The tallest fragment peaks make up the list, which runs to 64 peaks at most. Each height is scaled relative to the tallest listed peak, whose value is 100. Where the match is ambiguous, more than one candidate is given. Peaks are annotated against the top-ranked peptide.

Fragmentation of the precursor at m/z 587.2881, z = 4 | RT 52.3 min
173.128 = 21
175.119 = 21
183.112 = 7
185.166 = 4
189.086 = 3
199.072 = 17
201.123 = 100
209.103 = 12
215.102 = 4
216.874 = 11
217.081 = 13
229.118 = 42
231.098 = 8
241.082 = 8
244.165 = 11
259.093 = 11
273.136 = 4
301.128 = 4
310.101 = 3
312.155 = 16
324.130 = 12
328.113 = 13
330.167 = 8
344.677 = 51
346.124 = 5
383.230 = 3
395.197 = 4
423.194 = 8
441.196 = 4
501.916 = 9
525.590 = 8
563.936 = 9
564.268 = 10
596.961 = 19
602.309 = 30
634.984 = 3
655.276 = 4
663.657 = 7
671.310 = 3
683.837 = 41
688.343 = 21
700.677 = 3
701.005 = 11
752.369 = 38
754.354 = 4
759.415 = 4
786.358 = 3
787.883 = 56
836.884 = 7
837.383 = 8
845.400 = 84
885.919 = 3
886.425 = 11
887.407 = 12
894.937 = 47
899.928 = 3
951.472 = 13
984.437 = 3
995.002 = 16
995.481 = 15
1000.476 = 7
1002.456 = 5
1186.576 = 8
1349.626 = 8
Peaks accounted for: {"y1": 175.119, "y5": 688.343, "y5++": 344.677, "y10++": 602.309, "y11++": 683.837, "y12++": 752.369, "y12+++": 501.916, "y13++": 787.883, "y13+++": 525.590, "y14++": 845.400, "y14+++": 563.936, "y15++": 894.937, "y15+++": 596.961, "y16++": 951.472, "y17++": 995.002, "y17+++": 663.657, "b2": 229.118, "y5-NH3": 671.310, "y6-NH3": 786.358, "y7-H2O": 886.425, "y7-NH3": 887.407, "y8-NH3": 1000.476, "y10-NH3": 1186.576, "y11-NH3": 1349.626, "y14-NH3++": 836.884, "y15-H2O++": 885.919, "b7-H2O": 754.354, "a2": 201.123, "a3": 330.167, "internal ES-CO": 189.086, "internal ES-H2O": 199.072, "internal AH": 209.103, "internal VD": 215.102, "internal ES": 217.081, "internal EE-CO": 231.098, "internal EE-H2O": 241.082, "internal EE": 259.093, "internal HY-CO": 273.136, "internal HY": 301.128, "internal DAH": 324.130, "internal EES-H2O": 328.113, "internal EES": 346.124, "y14+++ isotope": 564.268, "y14-NH3++ isotope": 837.383}
Candidate: VEESLVDAHYSVLTDNRNER
Confidence in the match: secure
Monoisotopic mass: 2345.1248 Da
Explained intensity: 85%
Bond coverage: 11 of 19
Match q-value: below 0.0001
Protein match: Proline--tRNA ligase (proS, Q8DSJ9)
Neutral mass: 2345.123 Da

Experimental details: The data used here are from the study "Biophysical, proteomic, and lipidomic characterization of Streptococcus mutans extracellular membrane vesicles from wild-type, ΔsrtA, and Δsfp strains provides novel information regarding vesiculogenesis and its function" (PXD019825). The sample derives from Streptococcus mutans serotype C. Experimental condition: material: cytoplasmic membrane; medium: Terleckyj defined medium; genotype: srtA deletion. Protease used: trypsin. Instrument | Q Exactive HF.